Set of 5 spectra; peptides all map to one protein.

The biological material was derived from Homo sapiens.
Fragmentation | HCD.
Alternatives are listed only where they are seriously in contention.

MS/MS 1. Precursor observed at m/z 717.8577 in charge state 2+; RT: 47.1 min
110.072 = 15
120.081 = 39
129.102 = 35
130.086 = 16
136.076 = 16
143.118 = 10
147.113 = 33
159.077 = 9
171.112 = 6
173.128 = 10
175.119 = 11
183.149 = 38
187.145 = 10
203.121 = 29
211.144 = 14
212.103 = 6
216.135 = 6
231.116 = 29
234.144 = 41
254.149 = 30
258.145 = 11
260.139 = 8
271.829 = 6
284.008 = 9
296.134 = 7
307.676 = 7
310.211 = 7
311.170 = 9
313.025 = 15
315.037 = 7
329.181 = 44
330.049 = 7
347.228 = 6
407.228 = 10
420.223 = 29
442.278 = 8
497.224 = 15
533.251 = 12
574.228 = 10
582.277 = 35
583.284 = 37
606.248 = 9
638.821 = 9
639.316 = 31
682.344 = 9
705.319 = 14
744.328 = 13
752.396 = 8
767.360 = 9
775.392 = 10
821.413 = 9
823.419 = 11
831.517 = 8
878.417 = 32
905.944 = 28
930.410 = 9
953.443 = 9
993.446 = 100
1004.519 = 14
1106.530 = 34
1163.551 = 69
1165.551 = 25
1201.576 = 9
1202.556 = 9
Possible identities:
1) ASLGIDGTHYWSK (near certain)
Marked peaks: 147.113 [y1], 234.144 [y2], 420.223 [y3], 583.284 [y4], 878.417 [y7], 993.446 [y8], 497.224 [y8^2], 1106.530 [y9], 1163.551 [y10], 582.277 [y10^2], 638.821 [y11^2], 682.344 [y12^2], 159.077 [b2], 329.181 [b4], 1201.576 [b11], 129.102 [y1-18], 130.086 [y1-17], 216.135 [y2-18], 254.149 [b3-18], 311.170 [b4-18], 143.118 [internal LG-28], 171.112 [internal LG], 258.145 [internal SLG], 296.134 [internal GTH], 110.072 [Imm-H], 136.076 [Imm-Y]

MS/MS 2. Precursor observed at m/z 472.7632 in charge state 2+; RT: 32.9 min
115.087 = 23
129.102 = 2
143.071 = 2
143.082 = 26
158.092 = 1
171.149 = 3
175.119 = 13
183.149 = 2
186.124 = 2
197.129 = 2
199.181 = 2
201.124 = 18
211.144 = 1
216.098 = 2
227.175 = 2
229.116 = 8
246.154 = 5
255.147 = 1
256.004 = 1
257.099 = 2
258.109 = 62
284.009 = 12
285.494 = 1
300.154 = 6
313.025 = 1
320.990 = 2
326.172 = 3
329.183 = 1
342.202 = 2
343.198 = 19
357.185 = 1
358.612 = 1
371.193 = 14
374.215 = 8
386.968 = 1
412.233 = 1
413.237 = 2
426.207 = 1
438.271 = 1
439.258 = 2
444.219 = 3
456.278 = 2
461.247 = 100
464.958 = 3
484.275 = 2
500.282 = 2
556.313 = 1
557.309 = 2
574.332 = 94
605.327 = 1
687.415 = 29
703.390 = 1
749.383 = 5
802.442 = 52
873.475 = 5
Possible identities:
1) AADLISQAR (near certain)
Marked peaks: 175.119 [y1], 246.154 [y2], 374.215 [y3], 461.247 [y4], 574.332 [y5], 687.415 [y6], 802.442 [y7], 873.475 [y8], 143.082 [b2], 258.109 [b3], 371.193 [b4], 484.275 [b5], 158.092 [y1-17], 357.185 [y3-17], 444.219 [y4-17], 557.309 [y5-17], 115.087 [a2], 343.198 [a4], 199.181 [internal LI-28], 201.124 [internal IS], 216.098 [internal SQ], 227.175 [internal LI], 300.154 [internal ADL], 329.183 [internal ISQ], 342.202 [internal DLI], 413.237 [internal ADLI]

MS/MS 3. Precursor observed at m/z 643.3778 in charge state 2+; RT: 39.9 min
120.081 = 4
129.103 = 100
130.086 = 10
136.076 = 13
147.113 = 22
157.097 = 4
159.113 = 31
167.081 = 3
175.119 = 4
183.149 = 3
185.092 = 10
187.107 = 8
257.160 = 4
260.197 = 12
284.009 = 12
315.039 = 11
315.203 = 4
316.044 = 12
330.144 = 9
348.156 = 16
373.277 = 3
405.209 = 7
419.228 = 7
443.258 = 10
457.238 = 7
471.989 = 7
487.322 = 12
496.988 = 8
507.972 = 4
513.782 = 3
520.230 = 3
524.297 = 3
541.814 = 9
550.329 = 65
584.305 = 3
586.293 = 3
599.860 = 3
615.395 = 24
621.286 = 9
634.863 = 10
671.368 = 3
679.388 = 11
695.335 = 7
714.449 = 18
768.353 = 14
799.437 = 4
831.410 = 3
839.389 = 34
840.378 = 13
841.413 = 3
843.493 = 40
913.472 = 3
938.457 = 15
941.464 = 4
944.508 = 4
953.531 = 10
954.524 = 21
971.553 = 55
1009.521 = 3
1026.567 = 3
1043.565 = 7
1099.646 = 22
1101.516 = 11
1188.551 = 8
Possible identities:
1) SVKQEVQNLIK (near certain)
Marked peaks: 147.113 [y1], 260.197 [y2], 373.277 [y3], 487.322 [y4], 714.449 [y6], 843.493 [y7], 971.553 [y8], 1099.646 [y9], 550.329 [y9^2], 599.860 [y10^2], 187.107 [b2], 315.203 [b3], 443.258 [b4], 671.368 [b6], 799.437 [b7], 913.472 [b8], 457.238 [b8^2], 513.782 [b9^2], 129.103 [y1-18], 130.086 [y1-17], 953.531 [y8-18], 954.524 [y8-17], 541.814 [y9-17^2], 1009.521 [b9-17], 159.113 [a2], 634.863 [precursor-17^2], 257.160 [internal KQ]

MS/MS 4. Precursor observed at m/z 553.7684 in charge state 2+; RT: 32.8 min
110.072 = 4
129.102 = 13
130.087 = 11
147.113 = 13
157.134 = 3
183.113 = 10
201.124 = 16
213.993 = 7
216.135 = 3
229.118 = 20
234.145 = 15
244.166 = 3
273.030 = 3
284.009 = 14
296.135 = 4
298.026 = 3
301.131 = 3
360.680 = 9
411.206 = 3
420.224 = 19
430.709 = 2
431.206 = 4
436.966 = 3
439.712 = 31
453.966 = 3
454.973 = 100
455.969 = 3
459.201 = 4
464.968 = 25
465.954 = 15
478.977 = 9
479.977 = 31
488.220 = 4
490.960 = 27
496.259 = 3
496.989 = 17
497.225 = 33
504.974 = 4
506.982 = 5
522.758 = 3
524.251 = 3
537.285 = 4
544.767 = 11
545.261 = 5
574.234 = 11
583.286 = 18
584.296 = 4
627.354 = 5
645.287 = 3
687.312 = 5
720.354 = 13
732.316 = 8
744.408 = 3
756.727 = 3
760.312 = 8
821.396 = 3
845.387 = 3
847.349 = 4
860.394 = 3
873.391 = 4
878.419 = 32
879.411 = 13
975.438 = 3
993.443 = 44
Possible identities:
1) IDGTHYWSK (near certain)
Marked peaks: 147.113 [y1], 234.145 [y2], 420.224 [y3], 583.286 [y4], 720.354 [y5], 360.680 [y5^2], 821.396 [y6], 411.206 [y6^2], 878.419 [y7], 439.712 [y7^2], 993.443 [y8], 497.225 [y8^2], 229.118 [b2], 524.251 [b5], 687.312 [b6], 873.391 [b7], 129.102 [y1-18], 130.087 [y1-17], 216.135 [y2-18], 430.709 [y7-18^2], 975.438 [y8-18], 488.220 [y8-18^2], 201.124 [a2], 544.767 [precursor-18^2], 545.261 [precursor-17^2], 296.135 [internal GTH], 301.131 [internal HY], 459.201 [internal GTHY], 110.072 [Imm-H]

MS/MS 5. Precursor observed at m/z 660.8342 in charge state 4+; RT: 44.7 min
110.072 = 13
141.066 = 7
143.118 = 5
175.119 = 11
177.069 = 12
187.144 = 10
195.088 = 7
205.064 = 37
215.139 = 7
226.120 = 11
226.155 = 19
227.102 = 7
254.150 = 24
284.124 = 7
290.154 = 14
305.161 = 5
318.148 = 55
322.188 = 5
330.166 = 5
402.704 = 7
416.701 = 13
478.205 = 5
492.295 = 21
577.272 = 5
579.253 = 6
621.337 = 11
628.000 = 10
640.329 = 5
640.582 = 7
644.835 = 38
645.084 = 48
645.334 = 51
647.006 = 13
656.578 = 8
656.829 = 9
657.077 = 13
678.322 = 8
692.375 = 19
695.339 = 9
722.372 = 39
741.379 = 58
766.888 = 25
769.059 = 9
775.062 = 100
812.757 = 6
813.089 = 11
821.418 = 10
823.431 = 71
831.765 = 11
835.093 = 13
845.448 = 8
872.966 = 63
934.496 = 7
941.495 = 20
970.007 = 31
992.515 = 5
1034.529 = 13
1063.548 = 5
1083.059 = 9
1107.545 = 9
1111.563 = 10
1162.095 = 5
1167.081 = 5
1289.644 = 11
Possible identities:
1) M(+15.99)GITGPEGHVLSRPEELEAEAVFR (near certain)
Marked peaks: 175.119 [y1], 322.188 [y2], 492.295 [y4], 621.337 [y5], 692.375 [y6], 821.418 [y7], 934.496 [y8], 1063.548 [y9], 1289.644 [y11], 766.888 [y13^2], 823.431 [y14^2], 872.966 [y15^2], 941.495 [y16^2], 628.000 [y16^3], 970.007 [y17^2], 647.006 [y17^3], 1034.529 [y18^2], 1083.059 [y19^2], 722.372 [y19^3], 1111.563 [y20^2], 741.379 [y20^3], 1162.095 [y21^2], 775.062 [y21^3], 812.757 [y22^3], 831.765 [y23^3], 205.064 [b2], 318.148 [b3], 305.161 [y2-17], 141.066 [b2-64], 254.150 [b3-64], 695.339 [b8-64], 177.069 [a2], 290.154 [a3], 644.835 [precursor-64^4], 656.578 [precursor-17^4], 187.144 [internal IT-28], 195.088 [internal GH], 215.139 [internal IT], 227.102 [internal PE], 284.124 [internal GPE], 110.072 [Imm-H], 645.084 [precursor-64^4+i], 645.334 [precursor-64^4+2i], 656.829 [precursor-17^4+i], 657.077 [precursor-17^4+2i], 813.089 [y22^3+i]

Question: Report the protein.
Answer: Dihydropyrimidinase-related protein 3 (DPYSL3, Q14195).

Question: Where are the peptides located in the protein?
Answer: SVKQEVQNLIK (147-157), MGITGPEGHVLSRPEELEAEAVFR (215-238), AADLISQAR (260-268), ASLGIDGTHYWSK (281-293), IDGTHYWSK (285-293).

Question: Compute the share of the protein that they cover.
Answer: Out of 570 residues, 57; that is 10%.